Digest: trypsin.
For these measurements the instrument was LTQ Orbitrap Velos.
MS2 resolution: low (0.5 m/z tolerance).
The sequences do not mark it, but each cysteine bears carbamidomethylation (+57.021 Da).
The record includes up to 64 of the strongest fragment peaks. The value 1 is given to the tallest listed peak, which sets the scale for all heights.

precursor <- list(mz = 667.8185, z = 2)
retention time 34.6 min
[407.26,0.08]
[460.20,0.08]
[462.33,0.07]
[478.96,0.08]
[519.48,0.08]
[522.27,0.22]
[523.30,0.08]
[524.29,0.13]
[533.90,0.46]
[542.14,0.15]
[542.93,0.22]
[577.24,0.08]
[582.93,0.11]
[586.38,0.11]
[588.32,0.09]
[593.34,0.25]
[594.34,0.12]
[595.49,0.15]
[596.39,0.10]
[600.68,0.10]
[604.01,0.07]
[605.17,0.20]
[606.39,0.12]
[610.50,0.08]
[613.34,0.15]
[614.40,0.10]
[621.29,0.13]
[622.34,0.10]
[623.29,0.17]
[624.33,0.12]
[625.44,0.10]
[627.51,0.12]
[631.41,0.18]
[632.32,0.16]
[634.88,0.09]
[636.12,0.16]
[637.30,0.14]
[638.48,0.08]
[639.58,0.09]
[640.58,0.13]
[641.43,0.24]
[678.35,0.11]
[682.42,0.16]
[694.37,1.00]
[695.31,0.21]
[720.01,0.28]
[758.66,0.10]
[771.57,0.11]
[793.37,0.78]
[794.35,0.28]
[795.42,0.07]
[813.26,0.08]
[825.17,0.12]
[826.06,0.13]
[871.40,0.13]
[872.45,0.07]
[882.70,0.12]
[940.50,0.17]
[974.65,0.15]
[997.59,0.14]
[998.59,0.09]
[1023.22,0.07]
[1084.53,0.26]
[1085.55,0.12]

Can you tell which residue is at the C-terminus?
Lysine, written K.

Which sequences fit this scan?
1. YSSGFVTADM(+15.99)IK (99%)

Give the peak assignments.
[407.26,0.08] y3
[460.20,0.08] unassigned
[462.33,0.07] unassigned
[478.96,0.08] unassigned
[519.48,0.08] unassigned
[522.27,0.22] y4
[523.30,0.08] y4 M+1
[524.29,0.13] b5-H2O
[533.90,0.46] y10-H2O++
[542.14,0.15] b5
[542.93,0.22] y10++
[577.24,0.08] unassigned
[582.93,0.11] unassigned
[586.38,0.11] y11++
[588.32,0.09] unassigned
[593.34,0.25] y5
[594.34,0.12] y5 M+1
[595.49,0.15] unassigned
[596.39,0.10] unassigned
[600.68,0.10] unassigned
[604.01,0.07] unassigned
[605.17,0.20] unassigned
[606.39,0.12] unassigned
[610.50,0.08] unassigned
[613.34,0.15] unassigned
[614.40,0.10] unassigned
[621.29,0.13] unassigned
[622.34,0.10] unassigned
[623.29,0.17] b6-H2O
[624.33,0.12] unassigned
[625.44,0.10] unassigned
[627.51,0.12] unassigned
[631.41,0.18] unassigned
[632.32,0.16] unassigned
[634.88,0.09] unassigned
[636.12,0.16] unassigned
[637.30,0.14] unassigned
[638.48,0.08] unassigned
[639.58,0.09] unassigned
[640.58,0.13] unassigned
[641.43,0.24] unassigned
[678.35,0.11] unassigned
[682.42,0.16] unassigned
[694.37,1.00] y6
[695.31,0.21] y6 M+1
[720.01,0.28] unassigned
[758.66,0.10] unassigned
[771.57,0.11] unassigned
[793.37,0.78] y7
[794.35,0.28] y7 M+1
[795.42,0.07] unassigned
[813.26,0.08] unassigned
[825.17,0.12] unassigned
[826.06,0.13] unassigned
[871.40,0.13] unassigned
[872.45,0.07] unassigned
[882.70,0.12] unassigned
[940.50,0.17] y8
[974.65,0.15] unassigned
[997.59,0.14] y9
[998.59,0.09] y9 M+1
[1023.22,0.07] unassigned
[1084.53,0.26] y10
[1085.55,0.12] y10 M+1

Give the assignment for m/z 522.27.
Assignment for m/z 522.27: y4, i.e. the last 4 residues (DMIK), charge 1+.

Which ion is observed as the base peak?
That peak, m/z 694.37, is y6: the last 6 residues (TADMIK), charge 1+.

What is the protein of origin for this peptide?
NADH-cytochrome b5 reductase 2 (CYB5R2, Q6BCY4), residues 223 to 234.

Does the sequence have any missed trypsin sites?
Count: 0.